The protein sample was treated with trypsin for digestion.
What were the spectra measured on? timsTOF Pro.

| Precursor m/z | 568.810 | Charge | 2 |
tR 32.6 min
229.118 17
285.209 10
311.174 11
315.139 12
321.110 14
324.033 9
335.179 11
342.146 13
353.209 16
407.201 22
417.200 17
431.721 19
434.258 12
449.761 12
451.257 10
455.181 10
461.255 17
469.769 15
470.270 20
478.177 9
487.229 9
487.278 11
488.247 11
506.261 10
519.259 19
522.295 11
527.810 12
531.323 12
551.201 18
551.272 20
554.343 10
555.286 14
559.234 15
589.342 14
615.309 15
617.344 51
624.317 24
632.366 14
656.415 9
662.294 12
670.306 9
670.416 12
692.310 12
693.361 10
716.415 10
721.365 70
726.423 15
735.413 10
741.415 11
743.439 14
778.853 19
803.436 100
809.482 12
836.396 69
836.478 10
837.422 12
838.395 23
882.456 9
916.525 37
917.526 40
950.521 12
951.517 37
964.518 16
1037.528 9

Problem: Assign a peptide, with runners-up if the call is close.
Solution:
  GYISYRPIPA (almost certain, 98%)

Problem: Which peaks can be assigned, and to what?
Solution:
803.44: y7
917.53: y8 13C
916.53: y8
449.76: y8-H2O++
950.52: b8
837.42: b7
716.42: y6
Likely also present: TSIDPYGAWK, 2+, precursor 569.28. Ions: b4 417.20, y5 624.32, y6 721.37, y7 836.40